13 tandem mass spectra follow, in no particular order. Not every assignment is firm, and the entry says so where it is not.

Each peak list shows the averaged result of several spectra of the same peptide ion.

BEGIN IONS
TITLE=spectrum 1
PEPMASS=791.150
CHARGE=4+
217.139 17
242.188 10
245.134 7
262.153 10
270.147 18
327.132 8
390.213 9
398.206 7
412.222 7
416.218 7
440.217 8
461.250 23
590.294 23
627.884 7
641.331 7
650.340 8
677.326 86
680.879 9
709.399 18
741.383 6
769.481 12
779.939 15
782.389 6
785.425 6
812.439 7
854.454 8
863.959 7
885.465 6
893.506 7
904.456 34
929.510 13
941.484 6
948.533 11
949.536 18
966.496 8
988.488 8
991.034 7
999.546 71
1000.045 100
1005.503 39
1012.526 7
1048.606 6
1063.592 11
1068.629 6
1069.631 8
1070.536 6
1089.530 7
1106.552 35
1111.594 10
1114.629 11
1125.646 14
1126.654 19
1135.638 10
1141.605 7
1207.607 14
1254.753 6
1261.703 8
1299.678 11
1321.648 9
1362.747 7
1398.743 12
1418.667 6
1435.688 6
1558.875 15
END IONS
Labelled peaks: 262.153 (y2 +SR), 390.213 (y3 +Q), 461.250 (y4 +A), 590.294 (y5 +E), 677.326 (y6 +S), 904.456 (y8 +NL), 1005.503 (y9 +T), 1106.552 (y10 +T), 1207.607 (y11 +T), 1321.648 (y12 +N), 1435.688 (y13 +N), 416.218 (b5), 1141.605 (b11), 1299.678 (b13 +SA), 650.340 (b13²⁺), 1398.743 (b14 +V), 863.959 (b17²⁺ +TNL), 1089.530 (y10-NH3), 1418.667 (y13-NH3), 270.147 (b3-H2O), 398.206 (b5-H2O), 641.331 (b13-H2O²⁺), 1070.536 (b21-NH3²⁺)
Peptide call: SSLGAVQNRLDSAVTNLNNTTTNLSEAQSR
ID confidence: almost certain, 99%

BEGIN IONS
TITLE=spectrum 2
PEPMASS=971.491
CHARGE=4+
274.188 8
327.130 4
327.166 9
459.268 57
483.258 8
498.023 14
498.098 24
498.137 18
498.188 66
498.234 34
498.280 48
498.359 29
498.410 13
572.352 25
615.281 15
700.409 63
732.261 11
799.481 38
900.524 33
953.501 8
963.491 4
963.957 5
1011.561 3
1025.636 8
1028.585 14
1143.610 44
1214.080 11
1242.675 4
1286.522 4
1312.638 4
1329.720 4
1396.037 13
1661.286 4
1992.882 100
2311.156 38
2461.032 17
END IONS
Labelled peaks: 274.188 (y2 +VR), 459.268 (y4 +GQ), 572.352 (y5 +L), 700.409 (y6 +Q), 799.481 (y7 +V), 900.524 (y8 +T), 1028.585 (y9 +Q), 1143.610 (y10 +D), 1242.675 (y11 +V), 1329.720 (y12 +S), 2311.156 (b23), 1011.561 (y9-NH3)
Peptide call: TPTTVNGGTVHFKGEVVNAAC[Carbamidomethyl]AVDAGSVDQTVQLGQVR
ID confidence: highly likely, 90%

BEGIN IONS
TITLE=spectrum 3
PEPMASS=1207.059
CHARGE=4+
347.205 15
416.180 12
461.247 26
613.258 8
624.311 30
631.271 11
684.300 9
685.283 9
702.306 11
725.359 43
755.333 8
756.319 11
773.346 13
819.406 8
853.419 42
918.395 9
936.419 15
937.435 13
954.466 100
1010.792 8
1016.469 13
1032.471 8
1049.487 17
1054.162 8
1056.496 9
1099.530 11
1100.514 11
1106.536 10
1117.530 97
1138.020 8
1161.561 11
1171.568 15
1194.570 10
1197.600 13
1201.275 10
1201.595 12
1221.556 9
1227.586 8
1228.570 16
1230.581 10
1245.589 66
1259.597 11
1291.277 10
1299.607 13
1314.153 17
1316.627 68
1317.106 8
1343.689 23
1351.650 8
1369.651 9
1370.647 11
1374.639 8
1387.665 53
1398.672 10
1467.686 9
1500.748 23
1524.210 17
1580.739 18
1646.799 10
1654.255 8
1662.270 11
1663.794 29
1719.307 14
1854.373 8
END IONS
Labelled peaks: 347.205 (y3 +ATR), 461.247 (y4 +N), 624.311 (y5 +Y), 725.359 (y6 +T), 853.419 (y7 +Q), 954.466 (y8 +T), 1117.530 (y9 +Y), 1245.589 (y10 +Q), 1316.627 (y11 +A), 1387.665 (y12 +A), 1500.748 (y13 +L), 1663.794 (y14 +Y), 1259.597 (y34³⁺), 1351.650 (y36³⁺ +YI), 416.180 (b4), 631.271 (b6 +NT), 702.306 (b7 +A), 773.346 (b8 +A), 936.419 (b9 +Y), 1049.487 (b10 +I), 1221.556 (b12 +GN[Deamidated]), 1317.106 (b25²⁺), 1374.639 (b26²⁺ +D), 1291.277 (b36³⁺), 937.435 (y8-NH3), 1099.530 (y9-H2O), 1100.514 (y9-NH3), 1227.586 (y10-H2O), 1228.570 (y10-NH3), 1299.607 (y11-NH3), 1369.651 (y12-H2O), 1370.647 (y12-NH3), 1646.799 (y14-NH3), 613.258 (b6-H2O), 684.300 (b7-H2O), 685.283 (b7-NH3), 755.333 (b8-H2O), 756.319 (b8-NH3), 918.395 (b9-H2O), 1032.471 (b10-NH3), 1654.255 (b31-H2O²⁺)
Peptide call: TDAQNTAAYIGN[Deamidated]GDRAETYTGGLKYDAN[Deamidated]N[Deamidated]IYLAAQYTQTYNATR
ID confidence: almost certain, 98%

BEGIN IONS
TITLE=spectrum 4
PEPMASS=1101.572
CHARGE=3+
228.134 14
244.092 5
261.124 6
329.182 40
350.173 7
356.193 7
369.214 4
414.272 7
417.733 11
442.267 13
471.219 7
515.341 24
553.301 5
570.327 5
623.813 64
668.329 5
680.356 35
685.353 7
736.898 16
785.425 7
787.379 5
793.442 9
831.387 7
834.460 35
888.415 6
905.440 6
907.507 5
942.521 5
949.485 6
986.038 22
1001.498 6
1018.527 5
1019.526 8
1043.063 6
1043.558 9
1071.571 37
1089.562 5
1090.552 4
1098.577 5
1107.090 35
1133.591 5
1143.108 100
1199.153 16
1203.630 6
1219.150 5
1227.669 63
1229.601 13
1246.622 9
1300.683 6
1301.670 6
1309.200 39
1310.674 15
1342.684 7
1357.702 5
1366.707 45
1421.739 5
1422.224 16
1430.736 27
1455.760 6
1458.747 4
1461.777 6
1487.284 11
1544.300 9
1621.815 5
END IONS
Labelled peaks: 515.341 (y4), 834.460 (y7 +GFD), 417.733 (y7²⁺), 949.485 (y8 +N[Deamidated]), 1246.622 (y11 +PAE), 623.813 (y11²⁺), 680.356 (y12²⁺ +L), 736.898 (y13²⁺ +I), 793.442 (y14²⁺ +I), 942.521 (y17²⁺ +ANL), 986.038 (y18²⁺ +S), 1043.063 (y19²⁺ +N), 1071.571 (y20²⁺ +G), 1107.090 (y21²⁺ +A), 1199.153 (y23²⁺ +IA), 1227.669 (y24²⁺ +G), 1309.200 (y25²⁺ +Y), 1366.707 (y26²⁺ +D), 1430.736 (y27²⁺ +Q), 1487.284 (y28²⁺ +L), 1090.552 (b10), 1229.601 (y11-NH3), 1342.684 (y12-NH3), 1455.760 (y13-NH3), 1098.577 (y21-NH3²⁺), 1133.591 (y22-H2O²⁺), 1219.150 (y24-NH3²⁺), 1300.683 (y25-NH3²⁺), 1357.702 (y26-H2O²⁺), 1421.739 (y27-H2O²⁺), 1422.224 (y27-NH3²⁺), 553.301 (b5-H2O), 668.329 (b6-H2O), 831.387 (b7-H2O), 888.415 (b8-H2O), 1001.498 (b9-H2O), 228.134 (internal NL), 244.092 (internal QD), 1043.558 (y19²⁺+i)
Peptide call: TLN[Deamidated]LQDYGIAAGNSANLIILPAEN[Deamidated]GFDALRR
ID confidence: highly likely, 85%
Alternative assignments: TLNLQ[Deamidated]DYGIAAGNSANLIILPAEN[Deamidated]GFDALRR (less likely, 15%)
These differ only in where the modification sits.

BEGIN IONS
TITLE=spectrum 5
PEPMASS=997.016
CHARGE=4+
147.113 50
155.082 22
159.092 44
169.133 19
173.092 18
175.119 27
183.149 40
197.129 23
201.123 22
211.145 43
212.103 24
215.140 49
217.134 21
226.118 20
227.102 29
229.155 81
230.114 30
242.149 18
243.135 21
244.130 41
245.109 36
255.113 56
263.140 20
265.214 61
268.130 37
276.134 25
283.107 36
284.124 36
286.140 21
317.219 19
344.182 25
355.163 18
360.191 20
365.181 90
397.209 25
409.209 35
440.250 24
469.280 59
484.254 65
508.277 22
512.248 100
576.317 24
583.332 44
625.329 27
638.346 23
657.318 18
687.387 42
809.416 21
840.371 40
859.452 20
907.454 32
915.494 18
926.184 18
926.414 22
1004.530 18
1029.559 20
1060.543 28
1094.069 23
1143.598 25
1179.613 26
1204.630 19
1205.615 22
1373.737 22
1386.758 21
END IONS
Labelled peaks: 147.113 (y1 +K), 317.219 (y3 +GL), 576.317 (y5 +QM), 687.387 (y13²⁺), 809.416 (y15²⁺ +EN[Deamidated]), 915.494 (y17²⁺ +IV), 1029.559 (y19²⁺ +DL), 1094.069 (y20²⁺ +E), 1143.598 (y21²⁺ +V), 173.092 (b2 +TA), 657.318 (b6), 155.082 (b2-H2O), 397.209 (b4-H2O)
Peptide call: TALENQPNLMIFQQAVEDLIVEN[Deamidated]DRVVGAVTQMGLK
ID confidence: highly likely, 90%

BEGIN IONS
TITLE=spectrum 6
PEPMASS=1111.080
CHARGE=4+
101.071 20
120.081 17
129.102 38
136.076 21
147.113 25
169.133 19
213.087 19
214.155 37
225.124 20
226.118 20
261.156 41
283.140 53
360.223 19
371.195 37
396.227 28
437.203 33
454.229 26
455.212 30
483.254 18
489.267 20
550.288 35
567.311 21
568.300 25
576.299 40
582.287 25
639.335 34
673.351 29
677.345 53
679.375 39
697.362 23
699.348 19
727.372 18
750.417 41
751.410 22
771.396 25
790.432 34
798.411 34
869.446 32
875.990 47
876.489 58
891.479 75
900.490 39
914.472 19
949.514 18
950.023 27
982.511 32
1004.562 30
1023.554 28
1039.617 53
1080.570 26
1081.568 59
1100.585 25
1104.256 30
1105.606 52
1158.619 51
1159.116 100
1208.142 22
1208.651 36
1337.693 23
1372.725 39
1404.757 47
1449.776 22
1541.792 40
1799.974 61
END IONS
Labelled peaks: 147.113 (y1 +K), 261.156 (y2 +N), 360.223 (y3 +V), 489.267 (y4 +E), 576.299 (y5 +S), 677.345 (y6 +T), 790.432 (y7 +L), 891.479 (y8 +T), 1004.562 (y9 +L), 1105.606 (y10 +T), 1404.757 (y13 +GEL), 1799.974 (y17), 900.490 (y17²⁺), 950.023 (y18²⁺ +V), 1449.776 (y29²⁺), 673.351 (b6), 129.102 (y1-H2O), 750.417 (y14-H2O²⁺), 213.087 (b2-NH3), 283.140 (internal PAN), 371.195 (internal QQ[Deamidated]L), 396.227 (internal PANI), 582.287 (internal PANIGE), 101.071 (imm Q), 136.076 (imm Y)
Peptide call: TQTTQLATGGQQ[Deamidated]LN[Deamidated]VPGISGPVAAYSVPANIGELTLTLTSEVNK
ID confidence: about even, 40%
Alternative assignments: TQTTQLATGGQ[Deamidated]QLN[Deamidated]VPGISGPVAAYSVPANIGELTLTLTSEVNK (less likely, 35%); TQTTQ[Deamidated]LATGGQQLN[Deamidated]VPGISGPVAAYSVPANIGELTLTLTSEVNK (less likely, 5%); none of these (less likely, 20%)
These differ only in where the modification sits.

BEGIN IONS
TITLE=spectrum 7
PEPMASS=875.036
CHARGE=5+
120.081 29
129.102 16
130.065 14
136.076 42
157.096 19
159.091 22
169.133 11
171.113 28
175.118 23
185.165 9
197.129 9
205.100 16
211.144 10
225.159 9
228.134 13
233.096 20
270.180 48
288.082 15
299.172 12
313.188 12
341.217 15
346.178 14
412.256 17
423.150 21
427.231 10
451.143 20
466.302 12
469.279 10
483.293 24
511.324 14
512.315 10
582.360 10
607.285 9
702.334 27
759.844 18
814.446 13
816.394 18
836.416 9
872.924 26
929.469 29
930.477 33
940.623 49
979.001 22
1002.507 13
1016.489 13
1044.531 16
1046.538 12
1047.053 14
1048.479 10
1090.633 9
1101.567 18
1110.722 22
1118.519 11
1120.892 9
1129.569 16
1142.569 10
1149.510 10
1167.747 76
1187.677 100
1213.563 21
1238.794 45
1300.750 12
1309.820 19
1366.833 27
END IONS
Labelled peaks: 175.118 (y1 +R), 1118.519 (y9), 702.334 (y11²⁺ +ER), 759.844 (y12²⁺ +D), 816.394 (y13²⁺ +I), 872.924 (y14²⁺ +L), 929.469 (y15²⁺ +L), 979.001 (y16²⁺ +V), 1044.531 (y17²⁺ +M), 233.096 (b2 +TM), 346.178 (b3 +L), 814.446 (b7), 1142.569 (b20²⁺), 205.100 (a2), 299.172 (internal NIA), 313.188 (internal IAQ), 427.231 (internal QNIA), 469.279 (internal LLQN), 136.076 (imm Y)
Peptide call: TMLLQNIAQSIAYN[Deamidated]HPDC[Carbamidomethyl]VLMVLLIDERPEEVTEMQR
ID confidence: more likely than not, 80%
Alternative assignments: TMLLQN[Deamidated]IAQSIAYNHPDC[Carbamidomethyl]VLMVLLIDERPEEVTEMQR (less likely, 10%)
These differ only in where the modification sits.

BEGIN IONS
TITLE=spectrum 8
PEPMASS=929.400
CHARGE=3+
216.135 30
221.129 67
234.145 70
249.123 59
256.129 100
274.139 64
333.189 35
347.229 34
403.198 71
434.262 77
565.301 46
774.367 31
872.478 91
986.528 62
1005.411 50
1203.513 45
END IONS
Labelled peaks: 234.145 (y2 +SK), 347.229 (y3 +L), 434.262 (y4 +S), 565.301 (y5 +M), 1203.513 (y10), 1005.411 (y18²⁺), 274.139 (b3 +TAT), 216.135 (y2-H2O), 256.129 (b3-H2O), 403.198 (b4-H2O), 221.129 (internal TF-CO), 249.123 (internal TF)
Peptide call: TATFMPKPMFGDN[Deamidated]GSGM[Oxidation]HC[Carbamidomethyl]HMSLSK
ID confidence: more likely than not, 65%
Alternative assignments: TATFMPKPM[Oxidation]FGDN[Deamidated]GSGMHC[Carbamidomethyl]HMSLSK (less likely, 20%); TATFMPKPMFGDN[Deamidated]GSGMHC[Carbamidomethyl]HM[Oxidation]SLSK (less likely, 5%)
These differ only in where the modification sits.

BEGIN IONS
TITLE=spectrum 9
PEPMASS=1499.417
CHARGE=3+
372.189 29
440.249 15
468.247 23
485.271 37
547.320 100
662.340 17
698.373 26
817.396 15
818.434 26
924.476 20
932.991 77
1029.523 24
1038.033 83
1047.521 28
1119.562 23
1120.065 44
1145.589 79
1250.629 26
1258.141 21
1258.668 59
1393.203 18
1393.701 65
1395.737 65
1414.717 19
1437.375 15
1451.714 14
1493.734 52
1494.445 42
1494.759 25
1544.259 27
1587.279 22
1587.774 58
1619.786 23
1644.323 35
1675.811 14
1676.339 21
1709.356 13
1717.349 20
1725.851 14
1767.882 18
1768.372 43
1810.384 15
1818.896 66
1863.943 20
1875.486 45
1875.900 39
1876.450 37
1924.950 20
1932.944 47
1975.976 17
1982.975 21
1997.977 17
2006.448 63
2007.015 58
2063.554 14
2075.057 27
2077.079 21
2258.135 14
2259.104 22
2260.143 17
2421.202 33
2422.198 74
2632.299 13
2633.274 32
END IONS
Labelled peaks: 547.320 (y5), 662.340 (y6 +D), 818.434 (y8 +GV), 1145.589 (y11 +VNN), 1258.668 (y12 +I), 1395.737 (y13 +H), 698.373 (y13²⁺), 1767.882 (y17), 932.991 (y18²⁺ +P), 1120.065 (y21²⁺ +YPN), 1258.141 (y23²⁺ +YL), 1544.259 (y28²⁺), 1587.774 (y29²⁺ +S), 1644.323 (y30²⁺ +I), 1768.372 (y32²⁺ +TF), 1818.896 (y33²⁺ +T), 1932.944 (y35²⁺ +DL), 2006.448 (y36²⁺ +F), 1437.375 (y39³⁺ +ANL), 372.189 (b4), 485.271 (b5 +L), 2258.135 (b20), 2421.202 (b21 +Y), 2632.299 (b23 +PN), 1393.701 (b25²⁺ +PG), 1619.786 (b29²⁺), 1676.339 (b30²⁺ +I), 1725.851 (b31²⁺ +V), 924.476 (y18-NH3²⁺), 1709.356 (y31-NH3²⁺), 1810.384 (y33-NH3²⁺), 1997.977 (y36-NH3²⁺), 468.247 (b5-NH3), 1250.629 (b22-H2O²⁺), 1717.349 (b31-NH3²⁺), 1493.734 (p-NH3³⁺), 2259.104 (b20+i), 2260.143 (b20+2i), 2422.198 (b21+i), 2633.274 (b23+i)
Peptide call: SVANLFDLTTFISSVDRDYLYPNPGSN[Deamidated]IHIVNNGVDTSALR
ID confidence: highly likely, 85%
Alternative assignments: SVANLFDLTTFISSVDRDYLYPN[Deamidated]PGSNIHIVNNGVDTSALR (less likely, 15%)
These differ only in where the modification sits.

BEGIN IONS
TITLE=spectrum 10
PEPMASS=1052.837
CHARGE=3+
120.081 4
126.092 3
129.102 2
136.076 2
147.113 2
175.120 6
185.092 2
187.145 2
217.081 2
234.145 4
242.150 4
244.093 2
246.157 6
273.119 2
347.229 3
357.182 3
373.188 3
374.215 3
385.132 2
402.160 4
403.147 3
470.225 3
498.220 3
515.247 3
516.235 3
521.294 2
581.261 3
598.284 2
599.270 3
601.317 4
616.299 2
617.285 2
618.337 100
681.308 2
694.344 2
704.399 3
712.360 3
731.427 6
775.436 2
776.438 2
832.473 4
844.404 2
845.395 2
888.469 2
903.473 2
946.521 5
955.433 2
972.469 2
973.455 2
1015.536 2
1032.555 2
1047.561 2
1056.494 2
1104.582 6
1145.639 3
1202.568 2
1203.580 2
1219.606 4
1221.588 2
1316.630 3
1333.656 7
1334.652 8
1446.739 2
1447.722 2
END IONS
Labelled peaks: 175.120 (y1 +R), 246.157 (y2 +A), 374.215 (y3 +Q), 521.294 (y4 +F), 618.337 (y5 +P), 731.427 (y6 +I), 832.473 (y7 +T), 946.521 (y8 +N), 1047.561 (y9 +T), 1104.582 (y10 +G), 1219.606 (y11 +N[Deamidated]), 1333.656 (y12 +N), 1446.739 (y13 +L), 403.147 (b4), 516.235 (b5 +L), 617.285 (b6 +T), 845.395 (b8 +LD), 973.455 (b10 +GA), 1221.588 (b12 +TF), 357.182 (y3-NH3), 601.317 (y5-NH3), 1202.568 (y11-NH3), 1316.630 (y12-NH3), 385.132 (b4-H2O), 498.220 (b5-H2O), 599.270 (b6-H2O), 712.360 (b7-H2O), 955.433 (b10-H2O), 1056.494 (b11-H2O), 1203.580 (b12-H2O), 244.093 (internal DGA), 273.119 (internal GTN), 373.188 (internal PFQ), 120.081 (imm F), 1334.652 (y12+i), 1447.722 (y13+i)
Peptide call: TGN[Deamidated]ELTLDGATFSAETTLNN[Deamidated]GTNTIPFQAR
ID confidence: highly likely, 95%

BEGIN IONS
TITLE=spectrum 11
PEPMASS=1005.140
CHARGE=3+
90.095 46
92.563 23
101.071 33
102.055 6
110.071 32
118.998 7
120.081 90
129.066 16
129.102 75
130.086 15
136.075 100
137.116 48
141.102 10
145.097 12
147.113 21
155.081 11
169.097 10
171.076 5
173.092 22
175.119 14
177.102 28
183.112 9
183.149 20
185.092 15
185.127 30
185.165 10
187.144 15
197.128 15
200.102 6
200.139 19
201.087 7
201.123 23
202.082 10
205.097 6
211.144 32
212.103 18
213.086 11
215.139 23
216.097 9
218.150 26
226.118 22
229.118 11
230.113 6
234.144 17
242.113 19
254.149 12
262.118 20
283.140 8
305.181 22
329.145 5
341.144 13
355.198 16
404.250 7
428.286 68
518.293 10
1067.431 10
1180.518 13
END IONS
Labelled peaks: 147.113 (y1 +K), 234.144 (y2 +S), 305.181 (y3 +A), 404.250 (y4 +V), 518.293 (y5 +N), 1067.431 (y10), 1180.518 (y11 +L), 173.092 (b2 +TA), 129.102 (y1-H2O), 130.086 (y1-NH3), 155.081 (b2-H2O), 242.113 (b3-H2O), 355.198 (b4-H2O), 145.097 (a2), 212.103 (internal GAT-H2O), 230.113 (internal GAT), 329.145 (internal AQE), 101.071 (imm Q), 102.055 (imm E), 120.081 (imm F)
Peptide call: TASLAQEGATSSAVGFNIQLN[Deamidated]DCDTNVASK
ID confidence: highly likely, 85%
Alternative assignments: TASLAQEGATSSAVGFNIQLNDCDTN[Deamidated]VASK (less likely, 5%)
These differ only in where the modification sits.

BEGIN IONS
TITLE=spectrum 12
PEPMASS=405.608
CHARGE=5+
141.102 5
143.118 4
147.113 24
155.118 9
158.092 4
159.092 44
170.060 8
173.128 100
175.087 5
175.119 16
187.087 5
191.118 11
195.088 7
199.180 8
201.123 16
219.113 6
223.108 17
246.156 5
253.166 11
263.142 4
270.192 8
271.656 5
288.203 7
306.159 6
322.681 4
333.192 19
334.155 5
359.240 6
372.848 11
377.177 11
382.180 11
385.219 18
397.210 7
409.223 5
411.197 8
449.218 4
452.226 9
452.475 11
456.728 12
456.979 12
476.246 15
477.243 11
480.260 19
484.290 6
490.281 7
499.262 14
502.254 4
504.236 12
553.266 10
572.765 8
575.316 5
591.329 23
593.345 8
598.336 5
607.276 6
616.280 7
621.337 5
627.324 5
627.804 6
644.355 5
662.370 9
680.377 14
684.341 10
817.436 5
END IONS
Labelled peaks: 147.113 (y1 +K), 333.192 (y2 +W), 480.260 (y3 +F), 593.345 (y4 +L), 680.377 (y5 +S), 817.436 (y6 +H), 409.223 (y6²⁺), 502.254 (y8²⁺ +AN[Deamidated]), 627.804 (y11²⁺ +GGH), 201.123 (b2 +TV), 662.370 (y5-H2O), 173.128 (a2), 499.262 (internal LRNN[Deamidated]), 159.092 (imm W)
Peptide call: TVLRNN[Deamidated]AGGHAN[Deamidated]HSLFWK
ID confidence: about even, 50%
Alternative assignments: TVLRN[Deamidated]NAGGHAN[Deamidated]HSLFWK (about even, 45%); TVLRN[Deamidated]N[Deamidated]AGGHANHSLFWK (less likely, 5%)
These differ only in where the modification sits.

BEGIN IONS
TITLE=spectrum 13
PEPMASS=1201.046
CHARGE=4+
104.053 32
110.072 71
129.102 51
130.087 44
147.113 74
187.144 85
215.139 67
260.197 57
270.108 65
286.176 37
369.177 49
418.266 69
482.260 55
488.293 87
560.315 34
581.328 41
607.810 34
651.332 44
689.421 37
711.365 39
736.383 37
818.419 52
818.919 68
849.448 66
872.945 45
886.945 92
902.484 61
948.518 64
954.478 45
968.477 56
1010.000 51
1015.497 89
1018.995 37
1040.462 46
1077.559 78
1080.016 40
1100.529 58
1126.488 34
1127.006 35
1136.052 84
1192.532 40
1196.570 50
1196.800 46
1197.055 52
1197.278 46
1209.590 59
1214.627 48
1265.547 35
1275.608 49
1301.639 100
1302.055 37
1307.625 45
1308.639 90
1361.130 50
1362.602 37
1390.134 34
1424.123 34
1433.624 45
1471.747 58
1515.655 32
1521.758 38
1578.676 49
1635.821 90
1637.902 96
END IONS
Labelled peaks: 147.113 (y1 +K), 260.197 (y2 +L), 418.266 (y4 +GT), 689.421 (y7 +SLA), 849.448 (y8 +C[Carbamidomethyl]), 948.518 (y9 +V), 1077.559 (y10 +E), 1214.627 (y11 +H), 607.810 (y11²⁺), 1301.639 (y12 +S), 651.332 (y12²⁺), 1471.747 (y14 +GI), 736.383 (y14²⁺), 1040.462 (y19²⁺), 1126.488 (y21²⁺ +GD), 1265.547 (y23²⁺ +FM), 215.139 (b2 +TL), 286.176 (b3 +A), 1521.758 (b14), 818.919 (b15²⁺ +D), 1275.608 (b22²⁺), 1390.134 (b25²⁺ +GDG), 129.102 (y1-H2O), 130.087 (y1-NH3), 1424.123 (y26-H2O²⁺), 187.144 (a2), 1196.800 (p-NH3⁴⁺), 104.053 (imm M), 110.072 (imm H), 1127.006 (y21²⁺+i), 1197.055 (p-NH3⁴⁺+i)
Peptide call: TLAAQFN[Deamidated]RPGHDIVDHYTYAFMGDGC[Carbamidomethyl]MMEGISHEVC[Carbamidomethyl]SLAGTLK
ID confidence: highly likely, 90%

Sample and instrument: Organism(s): Escherichia coli. Fragmentation = HCD.